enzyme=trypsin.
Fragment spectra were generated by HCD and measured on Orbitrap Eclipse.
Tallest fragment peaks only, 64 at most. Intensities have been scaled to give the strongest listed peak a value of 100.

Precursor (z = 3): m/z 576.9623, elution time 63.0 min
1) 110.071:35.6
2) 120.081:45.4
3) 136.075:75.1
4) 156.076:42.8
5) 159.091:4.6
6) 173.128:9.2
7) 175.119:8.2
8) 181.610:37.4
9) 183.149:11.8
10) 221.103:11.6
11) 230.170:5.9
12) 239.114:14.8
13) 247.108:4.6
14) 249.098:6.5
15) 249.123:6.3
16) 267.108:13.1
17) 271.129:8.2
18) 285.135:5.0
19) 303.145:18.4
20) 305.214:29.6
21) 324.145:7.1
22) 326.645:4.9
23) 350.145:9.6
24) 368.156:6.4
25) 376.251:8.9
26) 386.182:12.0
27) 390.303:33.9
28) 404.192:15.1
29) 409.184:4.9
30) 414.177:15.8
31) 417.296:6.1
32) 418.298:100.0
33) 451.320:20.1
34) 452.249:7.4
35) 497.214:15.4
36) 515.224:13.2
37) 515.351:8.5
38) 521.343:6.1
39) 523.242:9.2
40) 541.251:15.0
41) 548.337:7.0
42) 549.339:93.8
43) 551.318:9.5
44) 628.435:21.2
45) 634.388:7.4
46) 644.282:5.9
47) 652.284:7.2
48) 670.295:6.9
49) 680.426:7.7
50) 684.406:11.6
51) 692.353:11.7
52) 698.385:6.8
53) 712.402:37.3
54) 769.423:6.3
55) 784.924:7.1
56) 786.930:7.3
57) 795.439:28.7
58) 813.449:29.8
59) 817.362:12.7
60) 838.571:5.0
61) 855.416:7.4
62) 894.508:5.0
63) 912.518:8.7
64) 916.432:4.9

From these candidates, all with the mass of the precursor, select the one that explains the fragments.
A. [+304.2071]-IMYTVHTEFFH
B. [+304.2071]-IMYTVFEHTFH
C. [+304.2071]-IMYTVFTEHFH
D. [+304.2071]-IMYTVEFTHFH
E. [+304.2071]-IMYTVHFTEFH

B, which is [+304.2071]-IMYTVFEHTFH. Matches (b and y ions) = 10 for A, 14 for B, 11 for C, 12 for D and 10 for E.

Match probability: 0.99
Annotation:
| m/z | ion |
|---|---|
| 110.071 | H immonium |
| 120.081 | F immonium |
| 136.075 | Y immonium |
| 156.076 | y1 |
| 221.103 | int HT-H2O |
| 239.114 | int HT |
| 249.098 | int EH-H2O |
| 249.123 | int TF |
| 267.108 | int EH |
| 271.129 | y4 2+ |
| 285.135 | y2-H2O |
| 303.145 | y2 |
| 305.214 | cleaved tag |
| 326.645 | y5-H2O 2+ |
| 350.145 | int EHT-H2O |
| 368.156 | int EHT |
| 386.182 | y3-H2O |
| 390.303 | a1 |
| 404.192 | y3 |
| 409.184 | y6 2+ |
| 414.177 | int FEH |
| 418.298 | b1 |
| 515.224 | int FEHT |
| 521.343 | a2 |
| 523.242 | y4-H2O |
| 541.251 | y4 |
| 549.339 | b2 |
| 652.284 | y5-H2O |
| 670.295 | y5 |
| 684.406 | a3 |
| 712.402 | b3 |
| 795.439 | b4-H2O |
| 813.449 | b4 |
| 817.362 | y6 |
| 894.508 | b5-H2O |
| 912.518 | b5 |
| 916.432 | y7 |